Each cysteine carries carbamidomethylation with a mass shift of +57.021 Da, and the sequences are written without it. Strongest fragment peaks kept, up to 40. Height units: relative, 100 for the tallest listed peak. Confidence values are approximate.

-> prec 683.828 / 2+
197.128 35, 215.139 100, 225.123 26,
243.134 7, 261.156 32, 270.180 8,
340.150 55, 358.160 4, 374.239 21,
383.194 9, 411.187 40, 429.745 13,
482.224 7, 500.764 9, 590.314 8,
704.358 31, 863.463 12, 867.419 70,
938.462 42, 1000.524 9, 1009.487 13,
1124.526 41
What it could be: {"EIDAAYNTDIGGK": "99%"}
Calculated monoisotopic mass: 1365.6412 Da
Share of listed intensity explained: 84%
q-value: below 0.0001
Protein match: Glutathione synthetase (gshB, Q88D35)
Residues the ladder does not order: E1-I2, T8-D9, G11-K13
Peak labels:
197.128 35 = n/a, 215.139 100 = a(2), 225.123 26 = b(2)-H2O,
243.134 7 = b(2), 261.156 32 = y(3), 270.180 8 = n/a,
340.150 55 = b(3)-H2O, 358.160 4 = b(3), 374.239 21 = y(4),
383.194 9 = n/a, 411.187 40 = b(4)-H2O, 429.745 13 = n/a,
482.224 7 = b(5)-H2O, 500.764 9 = n/a, 590.314 8 = y(6),
704.358 31 = y(7), 863.463 12 = n/a, 867.419 70 = y(8),
938.462 42 = y(9), 1000.524 9 = n/a, 1009.487 13 = y(10),
1124.526 41 = y(11)

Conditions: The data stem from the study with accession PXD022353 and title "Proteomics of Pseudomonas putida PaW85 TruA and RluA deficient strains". Biological source: Pseudomonas putida KT2440. The sample: strain: PaW85 (KT2440 isogenic); material: whole cells; genotype: truA deletion; medium: M9 glucose + casamino acids; time: mid-log phase. The proteins underwent trypsin digestion. Spectra were acquired on LTQ Orbitrap XL.